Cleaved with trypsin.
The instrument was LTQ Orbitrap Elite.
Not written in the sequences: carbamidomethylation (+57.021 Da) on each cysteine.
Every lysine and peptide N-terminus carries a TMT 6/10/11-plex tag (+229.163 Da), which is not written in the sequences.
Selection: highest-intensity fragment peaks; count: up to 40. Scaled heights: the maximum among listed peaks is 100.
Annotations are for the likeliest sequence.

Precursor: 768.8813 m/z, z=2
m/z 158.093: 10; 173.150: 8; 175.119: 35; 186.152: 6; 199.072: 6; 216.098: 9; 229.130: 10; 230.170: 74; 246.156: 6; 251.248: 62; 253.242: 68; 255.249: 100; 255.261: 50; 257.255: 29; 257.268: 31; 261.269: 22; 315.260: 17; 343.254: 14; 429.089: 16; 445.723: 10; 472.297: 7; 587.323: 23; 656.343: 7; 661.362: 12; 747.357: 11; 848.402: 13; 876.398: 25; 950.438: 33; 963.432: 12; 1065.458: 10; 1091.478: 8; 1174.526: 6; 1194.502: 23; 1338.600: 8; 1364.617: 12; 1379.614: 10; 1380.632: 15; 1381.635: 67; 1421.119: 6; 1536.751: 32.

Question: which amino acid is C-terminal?
Arginine (R)

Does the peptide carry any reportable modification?
No, none to report.

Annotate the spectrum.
{"158.093": "y1-NH3", "175.119": "y1", "229.130": "y2-NH3", "230.170": "whole tag", "246.156": "y2", "315.260": "a1", "343.254": "b1", "472.297": "b2", "587.323": "b3", "661.362": "y6", "747.357": "b4", "848.402": "a5", "876.398": "b5", "950.438": "y8", "963.432": "b6", "1065.458": "y9", "1091.478": "b7", "1174.526": "b8-H2O", "1194.502": "y10", "1536.751": "prec"}

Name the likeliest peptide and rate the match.
#1 IEDCESQTVAR [0.99]

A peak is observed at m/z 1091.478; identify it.
m/z 1091.478 corresponds to b7, i.e. the first 7 residues (IEDCESQ), charge 1+.

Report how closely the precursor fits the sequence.
Taking 768.8799 as the calculated m/z, the error equals +1.8 ppm.

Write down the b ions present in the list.
b1, b2, b3, b4, b5, b6 and b7.

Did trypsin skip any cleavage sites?
None present.